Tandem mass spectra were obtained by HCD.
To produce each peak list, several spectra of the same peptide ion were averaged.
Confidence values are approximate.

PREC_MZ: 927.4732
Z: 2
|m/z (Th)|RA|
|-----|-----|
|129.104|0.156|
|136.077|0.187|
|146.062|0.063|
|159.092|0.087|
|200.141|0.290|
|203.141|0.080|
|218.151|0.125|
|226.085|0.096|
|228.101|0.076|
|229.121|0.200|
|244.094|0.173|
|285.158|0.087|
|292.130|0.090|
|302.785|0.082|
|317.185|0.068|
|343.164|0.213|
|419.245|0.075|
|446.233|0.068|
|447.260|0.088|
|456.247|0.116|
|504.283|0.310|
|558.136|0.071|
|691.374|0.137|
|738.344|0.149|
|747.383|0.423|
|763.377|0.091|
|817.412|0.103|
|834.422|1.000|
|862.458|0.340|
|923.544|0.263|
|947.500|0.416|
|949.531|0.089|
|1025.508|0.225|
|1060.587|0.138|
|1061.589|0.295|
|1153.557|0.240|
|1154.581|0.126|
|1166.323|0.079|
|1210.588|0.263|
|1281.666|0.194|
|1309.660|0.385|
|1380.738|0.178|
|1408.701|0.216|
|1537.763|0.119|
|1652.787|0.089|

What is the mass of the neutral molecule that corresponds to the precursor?
It is 1852.932 Da, since (m/z − 1.00728) × 2 gives that value.

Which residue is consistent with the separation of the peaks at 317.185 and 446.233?
The interval measures 129.048 and matches glutamate (E), residue mass 129.043.

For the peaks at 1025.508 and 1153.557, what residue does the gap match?
Here the gap is 128.049, a match for glutamine (Q) with its residue mass of 128.059.

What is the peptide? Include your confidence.
RYVESQVYQGVVENLA
Probability correct: 99%
Lower-ranked matches: none close

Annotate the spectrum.
136.08 Y immonium
203.14 y2
285.16 int(QGV)
317.19 y3
343.16 int(VEN)
419.25 b3
446.23 y4
456.25 int(VENL)
763.38 b6
817.41 b14-H2O++
862.46 b7
1025.51 b8
1153.56 b9
1210.59 b10
1281.67 a11
1309.66 b11
1380.74 a12
1408.70 b12
1537.76 b13

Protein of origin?
ATP synthase gamma chain (atpG, P0ABA6), residues 222 to 237.

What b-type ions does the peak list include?
b3, b6, b7, b8, b9, b10, b11, b12 and b13.